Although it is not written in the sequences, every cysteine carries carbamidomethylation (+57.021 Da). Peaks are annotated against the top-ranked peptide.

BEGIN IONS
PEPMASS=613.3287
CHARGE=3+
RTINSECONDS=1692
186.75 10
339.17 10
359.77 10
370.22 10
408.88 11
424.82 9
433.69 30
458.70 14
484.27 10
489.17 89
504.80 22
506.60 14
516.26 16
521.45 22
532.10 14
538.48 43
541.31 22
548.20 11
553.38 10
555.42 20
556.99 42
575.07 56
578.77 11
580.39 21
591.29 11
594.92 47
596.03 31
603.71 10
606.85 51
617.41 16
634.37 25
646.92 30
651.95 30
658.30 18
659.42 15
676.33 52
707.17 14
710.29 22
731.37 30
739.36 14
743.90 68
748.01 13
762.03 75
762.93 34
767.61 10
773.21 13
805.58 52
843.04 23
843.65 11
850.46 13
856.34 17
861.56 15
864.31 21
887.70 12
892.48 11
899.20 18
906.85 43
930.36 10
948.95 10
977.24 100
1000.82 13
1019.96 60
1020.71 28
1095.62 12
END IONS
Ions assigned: 489.17 (b10++), 731.37 (b15++), 864.31 (b9), 861.56 (y8)
Best hit: VGDHVIAGDIVGTVQETK, good
Formula: C79H132N22O28; Mass error: +3.3 ppm; Backbone bonds with an ion: 3 of 17; Order not shown by the fragments: V1-D9, V11-Q15, E16-K18

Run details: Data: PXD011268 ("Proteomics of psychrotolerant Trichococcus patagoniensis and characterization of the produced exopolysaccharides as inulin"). The biological source of the sample is Trichococcus patagoniensis. The sample: strain: DSM 18806T; material: cells; treatment: growth at 0 °C; extract: French press lysate, in-gel tryptic digest; fraction: gel slice b. Enzyme used for proteolysis: trypsin. Mass spectrometer LTQ Orbitrap, fragmentation CID. Low-resolution MS/MS; allow 0.5 m/z on fragment masses.